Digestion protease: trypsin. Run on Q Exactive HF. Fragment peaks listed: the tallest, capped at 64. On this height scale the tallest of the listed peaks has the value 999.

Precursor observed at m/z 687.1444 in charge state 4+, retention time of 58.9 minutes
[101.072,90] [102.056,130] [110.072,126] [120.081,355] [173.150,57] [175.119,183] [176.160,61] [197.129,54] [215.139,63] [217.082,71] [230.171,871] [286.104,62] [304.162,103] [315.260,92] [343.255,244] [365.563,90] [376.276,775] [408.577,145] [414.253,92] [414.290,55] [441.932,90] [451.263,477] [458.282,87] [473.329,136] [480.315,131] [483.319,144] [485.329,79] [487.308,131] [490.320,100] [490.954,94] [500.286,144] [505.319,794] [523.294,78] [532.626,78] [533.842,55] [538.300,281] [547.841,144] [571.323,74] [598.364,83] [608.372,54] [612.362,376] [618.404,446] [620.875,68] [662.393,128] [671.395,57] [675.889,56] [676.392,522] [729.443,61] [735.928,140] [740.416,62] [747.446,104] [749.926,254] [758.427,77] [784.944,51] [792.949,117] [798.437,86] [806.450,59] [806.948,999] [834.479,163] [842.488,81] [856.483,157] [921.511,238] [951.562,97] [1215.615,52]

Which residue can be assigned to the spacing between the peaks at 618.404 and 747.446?
With a residue mass of 129.043, glutamate (E) matches the gap of 129.042.

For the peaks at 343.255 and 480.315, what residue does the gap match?
The separation is 137.060, consistent with histidine (H) at residue mass 137.059.

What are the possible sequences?
[TMT6plex]-LHQK[TMT6plex]EEQFNVLSSELEK[TMT6plex]
Confidence: very strong

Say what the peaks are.
101.072 [immonium Q], 102.056 [immonium E], 110.072 [immonium H], 120.081 [immonium F], 217.082 [internal SE], 230.171 [cleaved tag], 315.260 [a1], 343.255 [b1], 365.563 [b5+++], 376.276 [y1], 408.577 [b6+++], 451.263 [b7+++], 480.315 [b2], 483.319 [b4++], 487.308 [y2-H2O], 500.286 [b8+++], 505.319 [y2], 538.300 [b9+++], 547.841 [b5++], 571.323 [b10+++], 608.372 [b3], 612.362 [b6++], 618.404 [y3], 676.392 [b7++], 747.446 [y4], 749.926 [b8++], 798.437 [b9-NH3++], 806.948 [b9++], 834.479 [y5], 856.483 [b10++], 921.511 [y6]

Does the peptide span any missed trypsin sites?
1 (after K4).

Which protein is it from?
CAP-Gly domain-containing linker protein 1 (Clip1, Q922J3), residues 834 to 850.